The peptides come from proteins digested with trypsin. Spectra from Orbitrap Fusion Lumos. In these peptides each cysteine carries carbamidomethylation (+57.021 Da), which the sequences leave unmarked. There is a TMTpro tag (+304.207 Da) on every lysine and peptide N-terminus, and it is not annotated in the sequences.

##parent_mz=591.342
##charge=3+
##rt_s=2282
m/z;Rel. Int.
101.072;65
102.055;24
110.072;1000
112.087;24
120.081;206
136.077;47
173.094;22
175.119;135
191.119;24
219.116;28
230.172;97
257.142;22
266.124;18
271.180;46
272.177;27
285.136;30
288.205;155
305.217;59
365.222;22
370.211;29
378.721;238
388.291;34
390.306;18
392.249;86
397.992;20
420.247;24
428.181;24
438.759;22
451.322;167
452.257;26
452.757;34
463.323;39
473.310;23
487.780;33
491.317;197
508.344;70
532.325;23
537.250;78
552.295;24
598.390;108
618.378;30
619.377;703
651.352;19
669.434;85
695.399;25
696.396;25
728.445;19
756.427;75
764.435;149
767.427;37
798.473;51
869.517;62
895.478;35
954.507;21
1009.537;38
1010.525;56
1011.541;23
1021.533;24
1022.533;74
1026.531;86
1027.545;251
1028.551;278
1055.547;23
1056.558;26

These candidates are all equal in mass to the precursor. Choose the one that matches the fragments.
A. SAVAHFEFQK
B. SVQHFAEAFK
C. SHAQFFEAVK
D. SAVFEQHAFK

Choose B, SVQHFAEAFK.

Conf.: 0.99
Ions assigned:
101.072 → imm Q
102.055 → imm E
110.072 → imm H
120.081 → imm F
257.142 → int. HF-CO
266.124 → int. QH
285.136 → int. HF
305.217 → cleaved tag
370.211 → b(4)-NH3++
378.721 → b(4)++
392.249 → b(1)
451.322 → y(1)
452.257 → b(5)++
463.323 → a(2)
473.310 → b(2)-H2O
487.780 → b(6)++
491.317 → b(2)
552.295 → b(7)++
598.390 → y(2)
619.377 → b(3)
669.434 → y(3)
728.445 → a(4)
756.427 → b(4)
798.473 → y(4)
869.517 → y(5)
Probably co-isolated: DLYAELR (2+, m/z 592.34): y(1) 175.119, y(2) 288.205, y(5) 651.352, b(3) 696.396, y(6) 764.435, b(4) 767.427